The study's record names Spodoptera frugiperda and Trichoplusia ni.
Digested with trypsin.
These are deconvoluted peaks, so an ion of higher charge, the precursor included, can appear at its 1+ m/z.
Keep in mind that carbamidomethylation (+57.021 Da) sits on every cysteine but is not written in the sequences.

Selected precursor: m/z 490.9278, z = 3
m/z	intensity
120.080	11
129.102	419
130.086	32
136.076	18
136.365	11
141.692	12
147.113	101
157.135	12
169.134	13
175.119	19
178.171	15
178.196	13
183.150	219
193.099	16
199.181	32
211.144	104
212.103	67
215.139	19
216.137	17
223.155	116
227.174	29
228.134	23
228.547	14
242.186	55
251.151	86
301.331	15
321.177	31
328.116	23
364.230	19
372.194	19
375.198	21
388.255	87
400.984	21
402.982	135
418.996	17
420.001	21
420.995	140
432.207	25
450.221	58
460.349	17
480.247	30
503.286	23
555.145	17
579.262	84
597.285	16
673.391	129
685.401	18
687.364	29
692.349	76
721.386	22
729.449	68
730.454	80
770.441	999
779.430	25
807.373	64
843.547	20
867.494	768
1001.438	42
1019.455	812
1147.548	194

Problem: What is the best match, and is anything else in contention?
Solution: PIIKPDDLEESSK (confidence 99%)

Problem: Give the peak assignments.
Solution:
1019.455,y9
129.102,y1-H2O
183.150,a2
1147.548,y10
211.144,b2
147.113,y1
579.262,y5
692.349,y6
807.373,y7
450.221,y4
1001.438,y9-H2O
130.086,y1-NH3
321.177,y3
687.364,y12++
779.430,b7
432.207,y4-H2O
328.116,int. PDD
216.137,y2-H2O

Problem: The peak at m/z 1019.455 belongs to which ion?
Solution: m/z 1019.455 represents y9, namely the last 9 residues (PDDLEESSK), charge 1+.

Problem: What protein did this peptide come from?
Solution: Uncharacterized protein LOC113496067 (LOC113496067, A0A7E5VRR3, Trichoplusia ni), residues 1375 to 1387.

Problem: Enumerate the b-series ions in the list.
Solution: b2 and b7.